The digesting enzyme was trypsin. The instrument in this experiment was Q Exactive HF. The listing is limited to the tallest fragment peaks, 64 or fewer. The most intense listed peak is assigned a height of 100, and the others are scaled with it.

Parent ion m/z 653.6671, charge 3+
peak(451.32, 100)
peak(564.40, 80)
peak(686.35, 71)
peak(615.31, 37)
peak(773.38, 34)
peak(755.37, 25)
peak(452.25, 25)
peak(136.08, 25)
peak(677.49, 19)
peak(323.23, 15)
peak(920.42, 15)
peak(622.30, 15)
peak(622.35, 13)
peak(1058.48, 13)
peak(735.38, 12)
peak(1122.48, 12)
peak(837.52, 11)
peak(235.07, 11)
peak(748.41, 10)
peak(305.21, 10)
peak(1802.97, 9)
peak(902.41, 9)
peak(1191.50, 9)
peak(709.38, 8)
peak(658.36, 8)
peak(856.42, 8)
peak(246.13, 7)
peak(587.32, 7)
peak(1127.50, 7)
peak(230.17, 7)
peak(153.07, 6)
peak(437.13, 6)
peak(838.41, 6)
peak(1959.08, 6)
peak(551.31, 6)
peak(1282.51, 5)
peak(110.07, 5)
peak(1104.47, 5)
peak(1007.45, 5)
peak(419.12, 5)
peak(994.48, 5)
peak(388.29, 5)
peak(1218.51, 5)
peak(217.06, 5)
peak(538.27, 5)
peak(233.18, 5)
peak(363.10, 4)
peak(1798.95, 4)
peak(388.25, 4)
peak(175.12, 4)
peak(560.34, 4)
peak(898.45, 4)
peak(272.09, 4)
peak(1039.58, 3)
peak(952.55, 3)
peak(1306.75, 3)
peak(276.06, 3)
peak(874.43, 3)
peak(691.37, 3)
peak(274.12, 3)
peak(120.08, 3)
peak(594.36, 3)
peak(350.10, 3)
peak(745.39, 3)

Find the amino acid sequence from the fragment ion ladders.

The precursor is at m/z 653.6671, its charge is 3+, and its neutral mass is 1957.979 Da.

y series, C-terminal residue first, counted from water plus a proton (19.018):
y1 451.32: +432.30 = K(+304.21)
y2 564.40: +113.08 = L/I
y3 677.49: +113.09 = L/I
y4 837.52: +160.03 = C(+57.02)
y5 952.55: +115.03 = D
y6 1039.58: +87.03 = S
Taking the last y ion from MH+ leaves 919.41 = a gap of unknown composition

With a proton (1.007) as the starting point, the b ladder from the N-terminus reads:
b1 452.25: +451.24 = M(+15.99) with the terminal +304.21
b2 615.31: +163.06 = Y
b3 686.35: +71.04 = A
b4 773.38: +87.03 = S
b5 920.42: +147.04 = M(+15.99)
b6 1007.45: +87.03 = S
b7 1122.48: +115.03 = D
b8 1282.51: +160.03 = C(+57.02)
Gap between the last b ion and the whole peptide (MH+, less water): 658.47 = a gap of unknown composition

Peptide: [TMTpro]-M[Oxidation]YASM[Oxidation]SDC[Carbamidomethyl]LIK[TMTpro] | calculated mass: 1957.981 Da. The ladders do not distinguish L from I.

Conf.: very strong
Explained peaks:
m/z 451.32: y1 +K[TMTpro]
m/z 564.40: y2 +I
m/z 677.49: y3 +L
m/z 837.52: y4 +C[Carbamidomethyl]
m/z 952.55: y5 +D
m/z 1039.58: y6 +S
m/z 452.25: b1 +[TMTpro]-M[Oxidation]
m/z 615.31: b2 +Y
m/z 686.35: b3 +A
m/z 773.38: b4 +S
m/z 920.42: b5 +M[Oxidation]
m/z 1007.45: b6 +S
m/z 1122.48: b7 +D
m/z 1282.51: b8 +C[Carbamidomethyl]
m/z 551.31: b2-CH4SO
m/z 622.35: b3-CH4SO
m/z 709.38: b4-CH4SO
m/z 755.37: b4-H2O
m/z 856.42: b5-CH4SO
m/z 902.41: b5-H2O
m/z 1058.48: b7-CH4SO
m/z 1104.47: b7-H2O
m/z 1218.51: b8-CH4SO
m/z 587.32: a2
m/z 658.36: a3
m/z 745.39: a4
m/z 217.06: SM[Oxidation]-H2O internal
m/z 235.07: SM[Oxidation] internal
m/z 246.13: C[Carbamidomethyl]L-CO internal
m/z 274.12: C[Carbamidomethyl]L internal
m/z 276.06: DC[Carbamidomethyl] internal
m/z 350.10: M[Oxidation]SD internal
m/z 363.10: SDC[Carbamidomethyl] internal
m/z 437.13: SM[Oxidation]SD internal
m/z 136.08: imm(Y)
m/z 305.21: intact tag